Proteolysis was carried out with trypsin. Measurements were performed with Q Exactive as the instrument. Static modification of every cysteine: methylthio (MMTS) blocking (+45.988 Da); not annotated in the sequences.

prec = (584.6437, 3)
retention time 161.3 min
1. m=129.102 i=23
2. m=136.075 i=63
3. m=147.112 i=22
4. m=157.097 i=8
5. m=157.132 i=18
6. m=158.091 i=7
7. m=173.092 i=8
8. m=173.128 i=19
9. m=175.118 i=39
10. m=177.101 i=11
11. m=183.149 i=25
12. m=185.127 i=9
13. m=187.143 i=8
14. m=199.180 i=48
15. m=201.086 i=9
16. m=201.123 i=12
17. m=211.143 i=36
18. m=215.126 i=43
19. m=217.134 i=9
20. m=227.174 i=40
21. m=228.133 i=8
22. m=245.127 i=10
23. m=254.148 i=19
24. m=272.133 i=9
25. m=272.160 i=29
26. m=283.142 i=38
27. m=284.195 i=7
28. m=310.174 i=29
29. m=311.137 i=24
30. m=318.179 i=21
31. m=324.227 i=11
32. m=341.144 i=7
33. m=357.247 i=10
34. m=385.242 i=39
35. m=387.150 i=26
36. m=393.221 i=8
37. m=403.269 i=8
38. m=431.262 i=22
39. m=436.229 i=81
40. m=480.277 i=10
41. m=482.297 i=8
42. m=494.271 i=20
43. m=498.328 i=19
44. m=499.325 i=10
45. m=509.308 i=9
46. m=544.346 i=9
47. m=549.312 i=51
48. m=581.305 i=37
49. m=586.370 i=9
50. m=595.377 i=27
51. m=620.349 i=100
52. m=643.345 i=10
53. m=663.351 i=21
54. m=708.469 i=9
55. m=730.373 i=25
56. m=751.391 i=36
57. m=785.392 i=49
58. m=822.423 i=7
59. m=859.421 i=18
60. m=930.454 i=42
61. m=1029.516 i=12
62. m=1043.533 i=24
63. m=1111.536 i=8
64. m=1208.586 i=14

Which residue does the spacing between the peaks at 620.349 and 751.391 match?
The residue mass of methionine (M) is 131.040, which matches the gap of 131.042.

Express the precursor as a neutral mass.
Taking the proton mass 1.00728 off the m/z and then multiplying by 3 gives 1750.909 Da.

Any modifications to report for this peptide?
The answer is no.

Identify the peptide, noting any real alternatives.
{"LLGFLPSSDAMAIFNR": "99%"}

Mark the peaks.
y1-NH3 = 158.091, y1 = 175.118, a2 = 199.180, b2 = 227.174, y2-NH3 = 272.133, b3 = 284.195, LGF internal = 318.179, PSSD internal = 387.150, a4 = 403.269, b4 = 431.262, y3 = 436.229, b5 = 544.346, y4 = 549.312, y5 = 620.349, y6 = 751.391, y7 = 822.423
Likely co-fragmented peptide: ISALIPLIAESYGIYK, charge 3, m/z 584.34; its peaks: y1 = 147.112, b2 = 201.123, b3 = 272.160, y2 = 310.174, b4 = 385.242, y4 = 480.277, b5 = 498.328, b6 = 595.377, y5 = 643.345, y6 = 730.373, y7 = 859.421, y8 = 930.454, y9 = 1043.533